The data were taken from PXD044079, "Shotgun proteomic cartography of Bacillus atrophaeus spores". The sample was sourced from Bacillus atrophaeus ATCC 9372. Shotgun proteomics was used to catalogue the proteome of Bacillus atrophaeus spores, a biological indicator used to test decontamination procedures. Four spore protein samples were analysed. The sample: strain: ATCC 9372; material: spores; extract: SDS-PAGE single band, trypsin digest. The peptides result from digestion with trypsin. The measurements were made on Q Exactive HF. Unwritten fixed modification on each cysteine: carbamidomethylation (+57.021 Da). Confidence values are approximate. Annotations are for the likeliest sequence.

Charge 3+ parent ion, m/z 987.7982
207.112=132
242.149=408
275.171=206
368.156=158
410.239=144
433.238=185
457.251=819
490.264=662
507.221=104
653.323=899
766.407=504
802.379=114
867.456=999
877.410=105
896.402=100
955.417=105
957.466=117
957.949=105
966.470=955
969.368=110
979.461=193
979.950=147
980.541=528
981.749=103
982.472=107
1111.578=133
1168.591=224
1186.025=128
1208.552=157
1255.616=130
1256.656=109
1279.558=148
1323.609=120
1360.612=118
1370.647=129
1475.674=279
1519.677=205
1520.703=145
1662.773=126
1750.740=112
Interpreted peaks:
275.171  y3 +GAK
433.238  y5 +GT
490.264  y6 +G
653.323  y7 +Y
766.407  y8 +I
867.456  y9 +T
980.541  y10 +L
1111.578  y11 +M
1168.591  y12 +G
1255.616  y13 +S
1370.647  y14 +D
1662.773  y16 +YE
1186.025  y22++
1360.612  y25++ +YSV
242.149  b3 +GLA
What it could be: {"GLAYSVFSYHSSYEDSGMLTIYGGTGAK": "90%"}
PTMs: none
Elemental formula: C133H193N31O44S
Error: +6.4 ppm
Share of listed intensity explained: 52%
Bonds covered: 14 of 27
Protein: MlpA (BATR1942_06160, A0ABM5LWN6)
Species: Bacillus atrophaeus